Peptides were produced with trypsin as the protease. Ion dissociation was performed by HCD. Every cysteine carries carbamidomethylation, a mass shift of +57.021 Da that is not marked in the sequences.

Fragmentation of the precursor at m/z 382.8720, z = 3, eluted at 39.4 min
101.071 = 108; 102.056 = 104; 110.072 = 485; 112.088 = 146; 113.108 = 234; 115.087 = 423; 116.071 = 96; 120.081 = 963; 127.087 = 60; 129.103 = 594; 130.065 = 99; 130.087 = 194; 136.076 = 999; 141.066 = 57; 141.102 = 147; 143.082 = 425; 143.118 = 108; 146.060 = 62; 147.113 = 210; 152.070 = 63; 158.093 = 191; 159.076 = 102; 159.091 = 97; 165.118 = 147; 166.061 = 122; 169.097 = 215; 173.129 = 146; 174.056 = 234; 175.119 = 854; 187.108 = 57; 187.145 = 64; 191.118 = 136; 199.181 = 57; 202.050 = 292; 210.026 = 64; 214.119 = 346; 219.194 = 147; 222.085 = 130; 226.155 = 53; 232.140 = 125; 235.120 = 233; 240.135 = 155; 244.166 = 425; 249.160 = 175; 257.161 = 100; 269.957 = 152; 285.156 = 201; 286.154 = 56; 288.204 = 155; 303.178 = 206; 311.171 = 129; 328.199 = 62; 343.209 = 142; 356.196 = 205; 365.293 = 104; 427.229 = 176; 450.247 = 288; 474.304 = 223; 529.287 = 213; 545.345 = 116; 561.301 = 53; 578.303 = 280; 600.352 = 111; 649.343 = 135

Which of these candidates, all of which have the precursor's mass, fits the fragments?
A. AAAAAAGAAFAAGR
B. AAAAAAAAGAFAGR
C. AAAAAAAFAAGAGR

Best fit: B
In terms of matched b and y ions, the counts are 8 for A, 11 for B and 9 for C.

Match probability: 0.99
Peaks accounted for: 120.081 immonium F | 175.119 y1 | 143.082 b2 | 115.087 a2 | 214.119 b3 | 450.247 y4 | 578.303 y6 | 303.178 y3 | 356.196 b5 | 285.156 b4 | 158.093 y1-NH3 | 427.229 b6 | 112.088 immonium R-NH3 | 649.343 y7 | 232.140 y2 | 257.161 a4 | 328.199 a5 | 286.154 y3-NH3